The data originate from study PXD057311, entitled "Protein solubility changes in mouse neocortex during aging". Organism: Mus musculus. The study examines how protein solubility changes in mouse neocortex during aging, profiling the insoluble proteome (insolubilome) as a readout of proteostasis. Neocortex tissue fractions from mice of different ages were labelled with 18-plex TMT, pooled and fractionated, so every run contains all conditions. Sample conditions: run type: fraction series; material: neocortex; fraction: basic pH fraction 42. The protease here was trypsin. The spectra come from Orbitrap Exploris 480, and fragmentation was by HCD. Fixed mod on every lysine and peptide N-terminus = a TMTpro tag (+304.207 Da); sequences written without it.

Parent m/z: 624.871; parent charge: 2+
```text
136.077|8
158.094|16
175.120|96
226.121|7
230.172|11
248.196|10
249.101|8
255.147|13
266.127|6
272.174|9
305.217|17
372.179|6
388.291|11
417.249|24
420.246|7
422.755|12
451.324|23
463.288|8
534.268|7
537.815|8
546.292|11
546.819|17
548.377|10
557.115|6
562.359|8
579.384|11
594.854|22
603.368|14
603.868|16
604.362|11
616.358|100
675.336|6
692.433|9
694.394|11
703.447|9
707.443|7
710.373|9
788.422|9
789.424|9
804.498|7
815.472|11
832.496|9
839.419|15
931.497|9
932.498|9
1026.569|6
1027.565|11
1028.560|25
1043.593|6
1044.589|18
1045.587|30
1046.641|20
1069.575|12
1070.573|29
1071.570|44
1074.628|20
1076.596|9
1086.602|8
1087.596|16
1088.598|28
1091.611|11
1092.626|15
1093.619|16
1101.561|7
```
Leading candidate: RIEELER (tentative); else RLEELER (speculative); else RLEEIER (speculative)
Measured neutral mass: 1247.727 Da
Peak assignments (best match):
158.094 → y1-17
175.120 → y1
305.217 → whole tag
372.179 → int. IEE
417.249 → y3
537.815 → b6(2+)
546.292 → y4
616.358 → precursor-17(2+)
675.336 → y5
703.447 → b3
788.422 → y6
789.424 → y6+i
804.498 → a4
815.472 → b4-17
832.496 → b4
1074.628 → b6